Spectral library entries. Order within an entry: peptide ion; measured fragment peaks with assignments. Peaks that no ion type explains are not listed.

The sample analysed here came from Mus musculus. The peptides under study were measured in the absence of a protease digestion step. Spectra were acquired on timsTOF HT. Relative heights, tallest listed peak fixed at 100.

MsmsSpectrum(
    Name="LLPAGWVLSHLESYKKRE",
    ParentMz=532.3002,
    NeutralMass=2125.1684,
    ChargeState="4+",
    ions=[(199.179,8,"a_2"),(397.221,9,"y_9+++"),(412.198,24,"int. PAGW"),(461.743,8,"y_7-NH3++"),(475.758,100,"y_16++++"),(476.012,41,"y_16++++ M+1"),(526.793,9,"y_8++"),(577.978,17,"y_14+++"),(595.325,22,"y_9++"),(601.663,16,"y_15+++"),(634.011,92,"y_16+++"),(638.837,8,"y_10++"),(639.341,10,"y_10++ M+1"),(671.698,13,"y_17+++"),(695.378,12,"y_11++"),(744.906,8,"y_12++"),(745.413,12,"y_12++ M+1"),(810.436,8,"y_6"),(866.458,21,"y_14++"),(866.966,39,"y_14++ M+1"),(901.984,19,"y_15++"),(902.484,29,"y_15++ M+1")]
)
Assignment confidence: 99%

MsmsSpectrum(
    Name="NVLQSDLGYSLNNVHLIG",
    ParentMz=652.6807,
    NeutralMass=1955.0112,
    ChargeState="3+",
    ions=[(327.202,19,"b_3"),(364.235,14,"int. HLI"),(439.268,44,"y_4"),(440.260,19,"y_8++"),(455.265,10,"b_4"),(464.262,14,"int. NVHL"),(465.219,23,"int. NNVH"),(538.336,26,"y_5"),(542.298,14,"b_5"),(657.320,39,"b_6"),(749.394,27,"y_7-NH3"),(766.423,100,"y_7"),(770.406,24,"b_7"),(809.417,11,"b_8-H2O"),(827.426,53,"b_8"),(879.507,26,"y_8"),(966.535,36,"y_9"),(1059.508,9,"b_10-H2O"),(1077.518,12,"b_10"),(1129.613,7,"y_10")]
)
Assignment confidence: 99%